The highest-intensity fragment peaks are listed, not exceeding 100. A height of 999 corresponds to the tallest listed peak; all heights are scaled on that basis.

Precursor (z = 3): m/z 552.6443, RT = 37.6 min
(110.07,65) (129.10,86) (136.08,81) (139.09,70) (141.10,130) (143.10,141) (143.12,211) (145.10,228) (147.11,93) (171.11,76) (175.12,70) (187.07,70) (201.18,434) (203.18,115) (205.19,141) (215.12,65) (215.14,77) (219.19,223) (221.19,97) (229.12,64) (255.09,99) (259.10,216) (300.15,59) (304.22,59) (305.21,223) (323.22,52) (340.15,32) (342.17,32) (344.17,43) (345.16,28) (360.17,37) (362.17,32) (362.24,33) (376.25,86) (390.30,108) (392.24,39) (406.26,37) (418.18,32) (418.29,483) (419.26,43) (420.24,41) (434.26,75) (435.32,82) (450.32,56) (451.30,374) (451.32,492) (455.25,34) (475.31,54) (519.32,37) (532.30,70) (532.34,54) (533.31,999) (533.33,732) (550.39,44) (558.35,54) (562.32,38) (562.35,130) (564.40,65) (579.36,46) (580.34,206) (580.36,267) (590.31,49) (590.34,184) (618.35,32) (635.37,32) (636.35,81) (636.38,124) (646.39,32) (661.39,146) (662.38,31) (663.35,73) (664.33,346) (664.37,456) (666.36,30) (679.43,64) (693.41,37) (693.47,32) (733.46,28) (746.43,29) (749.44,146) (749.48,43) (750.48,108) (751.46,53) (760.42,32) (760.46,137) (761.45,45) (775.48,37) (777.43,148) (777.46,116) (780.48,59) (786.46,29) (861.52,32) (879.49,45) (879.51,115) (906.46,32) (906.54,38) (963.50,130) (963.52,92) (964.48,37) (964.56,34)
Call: (+304.21)-IDMIEGLEK(+304.21)
Assignment confidence: near certain, 99%
Modified residues: an iTRAQ 8-plex tag on the N-terminus and an iTRAQ 8-plex tag on K9
Molecular formula: C59[13C]14H126N16[15N]2O22S
Share of listed intensity explained: 32%
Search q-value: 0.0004
Neutral mass: 1654.911 Da
Identified fragments:
  300.15 internal IEG
  305.21 cleaved tag
  390.30 a1
  418.29 b1
  451.32 y1
  533.33 b2
  562.32 y7 2+
  562.35 y2-H2O
  580.36 y2
  636.38 a3
  664.37 b3
  693.47 y3
  733.46 y4-NH3
  750.48 y4
  777.43 b4
  861.52 y5-H2O
  879.51 y5
  963.52 b6
Probable co-eluting peptide: (+304.21)-AVDAVITDLK(+304.21) (3+, m/z 551.66): b3 590.34, b4 661.39, y3 679.43, b5 760.46, y4 780.48

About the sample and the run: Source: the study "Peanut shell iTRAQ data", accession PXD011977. The sample derives from Arachis hypogaea. Digestion enzyme: trypsin. The measurements were made on TripleTOF 5600.